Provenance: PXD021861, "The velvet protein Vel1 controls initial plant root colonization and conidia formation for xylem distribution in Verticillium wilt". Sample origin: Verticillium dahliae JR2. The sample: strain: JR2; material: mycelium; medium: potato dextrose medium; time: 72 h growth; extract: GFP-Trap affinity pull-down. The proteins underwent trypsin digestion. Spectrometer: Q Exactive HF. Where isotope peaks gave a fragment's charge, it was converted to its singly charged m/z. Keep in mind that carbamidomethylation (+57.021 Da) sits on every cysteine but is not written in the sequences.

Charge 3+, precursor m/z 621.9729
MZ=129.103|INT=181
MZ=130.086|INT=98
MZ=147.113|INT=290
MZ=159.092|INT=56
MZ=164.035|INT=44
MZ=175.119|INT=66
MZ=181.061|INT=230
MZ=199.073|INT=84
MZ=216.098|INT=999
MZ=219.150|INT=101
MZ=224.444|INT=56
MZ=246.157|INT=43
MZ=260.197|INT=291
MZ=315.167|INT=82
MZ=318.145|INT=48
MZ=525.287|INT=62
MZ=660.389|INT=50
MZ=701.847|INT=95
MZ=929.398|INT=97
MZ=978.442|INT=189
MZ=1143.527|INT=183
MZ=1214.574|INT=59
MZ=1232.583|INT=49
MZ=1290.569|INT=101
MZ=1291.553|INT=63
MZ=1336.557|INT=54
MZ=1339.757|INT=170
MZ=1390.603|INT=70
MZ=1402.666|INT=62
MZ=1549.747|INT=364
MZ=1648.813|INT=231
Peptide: SQVFSTAADFQTAVEIK + a sodium ion in place of a proton (+21.982 Da) (site open)
Estimated probability: 40%
Competing matches: none of these 60%
Fragment annotation: 129.103 [y1-H2O], 130.086 [y1-NH3], 147.113 [y1], 199.073 [b2-NH3], 216.098 [b2], 260.197 [y2], 315.167 [b3], 660.389 [y6], 701.847 [y13++], 929.398 [b9], 1402.666 [y13], 1549.747 [y14], 1648.813 [y15]